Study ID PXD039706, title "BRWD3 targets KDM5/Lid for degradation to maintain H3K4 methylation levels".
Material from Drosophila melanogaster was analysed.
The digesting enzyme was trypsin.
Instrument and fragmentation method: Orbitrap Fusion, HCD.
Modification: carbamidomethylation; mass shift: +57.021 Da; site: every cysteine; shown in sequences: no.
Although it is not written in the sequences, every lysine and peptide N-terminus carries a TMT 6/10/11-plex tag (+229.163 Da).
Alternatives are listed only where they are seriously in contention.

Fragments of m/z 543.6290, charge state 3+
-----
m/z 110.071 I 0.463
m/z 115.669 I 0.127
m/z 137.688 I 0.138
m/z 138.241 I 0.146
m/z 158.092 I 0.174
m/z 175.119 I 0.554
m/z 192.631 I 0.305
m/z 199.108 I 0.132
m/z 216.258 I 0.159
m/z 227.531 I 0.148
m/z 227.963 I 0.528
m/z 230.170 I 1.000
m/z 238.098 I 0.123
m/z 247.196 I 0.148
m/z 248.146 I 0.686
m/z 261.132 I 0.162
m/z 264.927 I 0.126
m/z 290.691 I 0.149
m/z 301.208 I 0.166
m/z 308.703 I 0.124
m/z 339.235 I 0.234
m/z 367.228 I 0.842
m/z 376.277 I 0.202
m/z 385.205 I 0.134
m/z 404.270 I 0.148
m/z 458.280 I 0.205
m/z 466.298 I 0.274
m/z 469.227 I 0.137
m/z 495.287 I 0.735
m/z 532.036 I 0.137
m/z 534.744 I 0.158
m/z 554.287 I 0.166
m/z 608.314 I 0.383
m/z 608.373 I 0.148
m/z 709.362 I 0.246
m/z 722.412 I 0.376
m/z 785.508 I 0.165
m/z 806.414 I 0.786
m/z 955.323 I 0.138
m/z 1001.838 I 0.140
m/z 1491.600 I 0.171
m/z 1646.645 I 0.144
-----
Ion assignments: 230.170: tag ion; 367.228: b1+; 806.414: y7+; 495.287: b2+; 248.146: b2++; 175.119: y1+; 110.071: imm(H); 608.314: y5+; 722.412: b4+; 709.362: y6+; 339.235: a1+; 158.092: y1-NH3+; 608.373: b3+; 199.108: TP internal
Match: HQLNTPTTQFGR
How sure: almost certain
Mods: only the fixed ones
Calculated mass: 1627.8633 Da
Precursor error: +1.1 ppm
Taxon: Drosophila melanogaster
Precursor neutral mass: 1627.865 Da